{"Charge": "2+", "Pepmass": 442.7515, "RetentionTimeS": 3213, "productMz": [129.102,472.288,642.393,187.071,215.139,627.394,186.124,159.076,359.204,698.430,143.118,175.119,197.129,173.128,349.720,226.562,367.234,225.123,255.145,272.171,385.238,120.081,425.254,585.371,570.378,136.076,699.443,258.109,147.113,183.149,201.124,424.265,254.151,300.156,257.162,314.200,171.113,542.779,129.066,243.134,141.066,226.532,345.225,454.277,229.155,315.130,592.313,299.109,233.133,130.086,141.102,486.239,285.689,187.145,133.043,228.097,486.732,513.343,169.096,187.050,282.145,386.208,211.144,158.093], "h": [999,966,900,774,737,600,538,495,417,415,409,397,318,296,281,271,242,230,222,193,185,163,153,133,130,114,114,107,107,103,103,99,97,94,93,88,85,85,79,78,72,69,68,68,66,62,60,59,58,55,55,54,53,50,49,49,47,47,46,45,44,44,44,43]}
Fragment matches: 175.119 (y1 +R); 345.225 (y3 +LG); 570.378 (y5 +KP); 285.689 (y5 2+); 627.394 (y6 +G); 314.200 (y6 2+); 698.430 (y7 +A); 349.720 (y7 2+); 385.238 (y8 2+ +A); 187.071 (b2 +DA); 258.109 (b3 +A); 315.130 (b4 +G); 158.093 (y1-NH3); 424.265 (y4-H2O); 425.254 (y4-NH3); 159.076 (a2); 257.162 (internal AGK)
Call: DAAGKPLGR [0.99]
Mods: none | Chemical formula: C37H65N13O12 | Calculated monoisotopic mass: 883.4876 Da | Error: +1.0 ppm | Source protein: Large ribosomal subunit protein uL13 (rplM, H9U9R4) | Taxon: Fervidobacterium pennivorans | Termini: one end was not made by the enzyme | Order not fixed by the main ion series: K5-P6, L7-G8

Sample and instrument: The sample material stems from Fervidobacterium pennivorans DSM 9078. Sample details: strain: DSM 9078; genome: CP003260. The digest was prepared with trypsin. Instrument: Orbitrap Exploris 480.